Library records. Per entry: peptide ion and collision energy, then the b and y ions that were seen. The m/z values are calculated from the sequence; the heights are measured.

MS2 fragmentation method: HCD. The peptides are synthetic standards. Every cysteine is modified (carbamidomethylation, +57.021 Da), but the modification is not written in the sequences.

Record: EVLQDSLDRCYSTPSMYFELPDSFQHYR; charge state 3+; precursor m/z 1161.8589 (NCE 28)
175.119 5 y1
229.118 13 b2
338.182 7 y2
342.202 3 b3
419.204 3 y6^2
470.261 2 b4
475.241 8 y3
476.717 1 y7^2
525.244 22 y8^2
581.786 7 y9^2
585.288 2 b5
603.300 5 y4
608.785 1 b10^2
646.307 1 y10^2
672.320 1 b6
690.317 1 b11^2
719.841 2 y11^2
733.833 1 b12^2
750.368 4 y5
784.357 2 b13^2
801.373 2 y12^2
837.400 22 y6
866.893 1 y13^2
876.399 4 b15^2
900.431 1 b8
910.409 1 y14^2
941.919 1 b16^2
952.427 6 y7
958.935 4 y15^2
1023.451 1 b17^2
1049.480 100 y8
1056.532 3 b9
1096.985 1 b18^2
1162.564 47 y9
1216.563 2 b10
1291.607 16 y10
1379.626 6 b11
1438.675 14 y11
1450.144 1 y23^2
1466.658 5 b12
1507.658 2 y24^2
1567.706 16 b13
1571.687 1 y25^2
1601.738 5 y12
1732.779 1 y13
1751.791 1 b15
1819.811 1 y14
1882.831 1 b16
1916.864 1 y15

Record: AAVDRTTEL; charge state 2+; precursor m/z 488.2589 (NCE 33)
132.102 100 y1
143.081 43 b2
242.150 4 b3
261.145 2 y2
362.192 1 y3
463.240 1 y4
513.278 7 b5
614.326 5 b6
619.341 17 y5
715.373 13 b7
734.368 53 y6
833.436 78 y7
844.416 27 b8
904.473 16 y8

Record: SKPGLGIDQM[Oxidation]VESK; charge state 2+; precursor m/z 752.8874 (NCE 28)
147.113 2 y1
216.134 13 b2
234.145 9 y2
363.187 3 y3
462.256 1 y4
483.293 1 b5
540.314 1 b6
568.287 1 y10^2
609.291 1 y5
636.319 3 b12^2
645.324 100 y12^2
653.398 1 b7
709.371 2 y13^2
737.350 5 y6
768.425 3 b8
852.377 6 y7
965.461 2 y8
1022.482 10 y9
1135.566 2 y10
1142.587 1 b11
1192.588 4 y11
1271.630 4 b12
1289.641 21 y12
1358.662 1 b13

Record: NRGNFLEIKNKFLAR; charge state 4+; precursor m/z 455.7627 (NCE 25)
175.119 3 y1
180.124 1 y3^2
221.611 2 b4^2
246.156 11 y2
253.658 11 y4^2
271.151 1 b2
295.146 10 b5^2
317.705 1 y5^2
328.173 1 b3
330.547 8 y8^3
351.688 7 b6^2
359.240 26 y3
373.561 4 y9^3
374.727 3 y6^2
411.256 10 y10^3
416.209 2 b7^2
438.774 19 y7^2
442.216 30 b4
460.278 6 y11^3
472.751 1 b8^2
487.937 9 b12^3
495.316 39 y8^2
506.309 12 y4
517.300 1 y13^3
525.632 1 b13^3
559.838 100 y9^2
569.334 1 y14^3
589.284 71 b5
593.820 2 b10^2
616.380 24 y10^2
634.404 2 y5
657.867 11 b11^2
689.914 2 y11^2
702.368 6 b6
731.402 1 b12^2
748.446 5 y6
831.411 5 b7
876.541 1 y7
944.495 1 b8
1072.590 1 b9

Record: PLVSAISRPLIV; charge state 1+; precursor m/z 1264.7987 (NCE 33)
211.144 30 b2
310.213 21 b3
397.245 15 b4
441.307 12 y4
468.282 59 b5
581.366 33 b6
597.408 7 y5
668.398 12 b7
684.440 10 y6
824.499 100 b8
868.561 11 y8
1034.636 7 b10
1147.720 42 b11

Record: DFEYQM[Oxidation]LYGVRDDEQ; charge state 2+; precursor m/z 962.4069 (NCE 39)
147.076 18 y1
263.103 100 b2
392.145 57 b3
555.209 8 b4
662.274 34 y5
761.342 11 y6
818.364 79 y7
981.427 56 y8
1094.511 38 y9
1241.547 7 y10

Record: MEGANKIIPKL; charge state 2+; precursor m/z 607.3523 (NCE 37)
132.102 8 y1
260.197 47 y2
261.090 40 b2
318.112 24 b3
357.250 100 y3
389.149 7 b4
470.334 16 y4
503.192 12 b5
583.418 5 y5
631.287 29 b6
711.513 4 y6
744.371 62 b7
825.556 4 y7
857.455 43 b8
953.614 24 y9
1082.657 6 y10

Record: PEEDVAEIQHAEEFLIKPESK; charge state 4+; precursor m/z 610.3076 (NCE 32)
147.113 24 y1
227.103 66 b2
230.624 3 y4^2
234.145 71 y2
294.671 5 y5^2
351.213 8 y6^2
356.145 21 b3
363.187 5 y3
407.755 4 y7^2
460.240 100 y4
471.172 37 b4
476.589 11 y12^3
481.289 7 y8^2
556.970 6 y14^3
570.241 18 b5
574.765 7 b10^2
588.335 47 y5
599.984 5 y15^3
623.663 7 y16^3
641.278 14 b6
645.851 13 y11^2
656.686 6 y17^3
674.804 11 b12^2
695.028 6 y18^3
701.419 34 y6
714.380 38 y12^2
735.695 7 b19^3
738.043 11 y19^3
739.326 46 b13^2
778.409 8 y13^2
781.057 5 y20^3
812.860 20 b14^2
814.503 9 y7
834.951 9 y14^2
869.402 8 b15^2
883.404 9 b8
899.473 11 y15^2
934.991 24 y16^2
961.572 7 y8
984.525 6 y17^2
1011.463 6 b9
1042.039 5 y18^2
1090.614 5 y9
1219.657 5 y10
1290.694 5 y11